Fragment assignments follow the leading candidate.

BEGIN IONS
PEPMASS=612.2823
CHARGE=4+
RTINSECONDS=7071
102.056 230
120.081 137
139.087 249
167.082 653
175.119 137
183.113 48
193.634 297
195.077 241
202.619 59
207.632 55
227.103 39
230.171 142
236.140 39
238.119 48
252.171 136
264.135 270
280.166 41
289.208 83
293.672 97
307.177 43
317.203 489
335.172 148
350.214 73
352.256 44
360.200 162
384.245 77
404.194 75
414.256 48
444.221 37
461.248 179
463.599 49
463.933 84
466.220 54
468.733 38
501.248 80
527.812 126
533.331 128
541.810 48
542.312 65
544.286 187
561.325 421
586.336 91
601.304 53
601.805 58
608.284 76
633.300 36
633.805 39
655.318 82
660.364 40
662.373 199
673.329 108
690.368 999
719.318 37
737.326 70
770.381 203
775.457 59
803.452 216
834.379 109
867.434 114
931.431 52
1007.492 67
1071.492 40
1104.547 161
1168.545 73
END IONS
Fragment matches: 690.37 [b4], 317.20 [b1], 561.33 [b3], 102.06 [Imm-E], 803.45 [b5], 770.38 [y7-CH4SO], 662.37 [a4], 544.29 [y5-CH4SO], 461.25 [y4], 360.20 [y3], 230.17 [cleaved tag], 175.12 [y1], 120.08 [Imm-F], 533.33 [a3], 867.43 [y8-CH4SO], 834.38 [y7], 673.33 [y6-CH4SO], 289.21 [a1], 608.28 [y5], 1168.55 [y11-H3PO4], 737.33 [y6], 775.46 [a5], 466.22 [y8^2], 931.43 [y8], 414.26 [b2], 1071.49 [y10-H3PO4], 227.10 [PE internal], 633.81 [y12-H3PO4^2 M+1], 719.32 [y6-H2O], 444.22 [y4-NH3], 633.30 [y12-H3PO4^2]
Interpretation: (+229.16)-SPFEIIS(+79.97)PPAS(+79.97)PPEM(+15.99)TGQR
Chance of being right: 0.99
Mods: a TMT 6/10/11-plex tag on the N-terminus, phosphorylation on S7, phosphorylation on S11 and oxidation on M15
Calculated monoisotopic mass: 2445.0891 Da
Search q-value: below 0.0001
Observed mass: 2445.100 Da
Order not shown by the fragments: I6-S11, G17-Q18

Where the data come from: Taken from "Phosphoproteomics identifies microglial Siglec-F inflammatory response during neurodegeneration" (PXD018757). Organism of origin: Mus musculus. Sample details: method: TMT labelled, phosphopeptide enrichment, LC-MS/MS. Enzymatic digestion was performed using trypsin. Note that fragmentation was by HCD.